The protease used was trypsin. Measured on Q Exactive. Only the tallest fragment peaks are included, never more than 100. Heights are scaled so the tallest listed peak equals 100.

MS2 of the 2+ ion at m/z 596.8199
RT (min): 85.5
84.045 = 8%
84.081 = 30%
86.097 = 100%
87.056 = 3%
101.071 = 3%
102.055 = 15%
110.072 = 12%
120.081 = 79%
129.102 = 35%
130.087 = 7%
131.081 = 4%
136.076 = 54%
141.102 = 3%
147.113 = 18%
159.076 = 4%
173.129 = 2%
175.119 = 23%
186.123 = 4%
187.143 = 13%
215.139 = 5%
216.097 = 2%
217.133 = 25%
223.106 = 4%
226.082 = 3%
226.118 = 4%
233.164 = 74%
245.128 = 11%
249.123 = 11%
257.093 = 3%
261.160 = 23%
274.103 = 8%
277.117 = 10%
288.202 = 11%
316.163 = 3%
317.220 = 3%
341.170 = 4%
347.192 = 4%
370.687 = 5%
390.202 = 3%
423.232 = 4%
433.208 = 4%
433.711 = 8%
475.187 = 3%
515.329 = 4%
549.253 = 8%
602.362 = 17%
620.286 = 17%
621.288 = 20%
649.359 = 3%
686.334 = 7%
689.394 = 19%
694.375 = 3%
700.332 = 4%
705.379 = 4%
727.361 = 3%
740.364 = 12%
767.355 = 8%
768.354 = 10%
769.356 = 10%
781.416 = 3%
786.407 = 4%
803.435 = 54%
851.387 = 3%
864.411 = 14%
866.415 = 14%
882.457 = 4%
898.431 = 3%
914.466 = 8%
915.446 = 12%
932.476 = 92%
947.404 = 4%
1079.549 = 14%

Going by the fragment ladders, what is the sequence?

Converting the precursor at m/z 596.8199 (2+) to neutral mass gives 1191.625 Da.

Starting from water plus a proton (19.018), the y series reads from the C-terminus:
y1 175.119: +156.101 = R
y2 288.202: +113.083 = L/I
y4 515.329: +227.127 = maybe A + R, or L/I + N, or Q + V; order not shown
y5 602.362: +87.033 = S
y6 689.394: +87.032 = S
y7 803.435: +114.041 = N
y8 932.476: +129.041 = E
y9 1079.549: +147.073 = F
MH+ - last y ion: 113.08 = L/I

With a proton (1.007) as the starting point, the b ladder from the N-terminus reads:
b2 261.160: +260.153 = maybe F + L/I; order not shown
b3 390.202: +129.042 = E

That gives LFENSS<227.127>LR; these steps do not settle the rest. L stands for leucine or isoleucine, which have the same mass.

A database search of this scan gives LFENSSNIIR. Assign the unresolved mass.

- NI: calculated 227.127, observed 227.127
The whole peptide comes to 1191.625 Da, against 1191.625 measured.

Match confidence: 99%
Marked peaks:
84.045  imm. E-H2O
86.097  imm. L/I
87.056  imm. N
102.055  imm. E
120.081  imm. F
175.119  y1
233.164  a2
249.123  internal-FE-CO
261.160  b2
277.117  internal-FE
288.202  y2
390.202  b3
515.329  y4
602.362  y5
689.394  y6
786.407  y7-NH3
803.435  y7
914.466  y8-H2O
915.446  y8-NH3
932.476  y8
1079.549  y9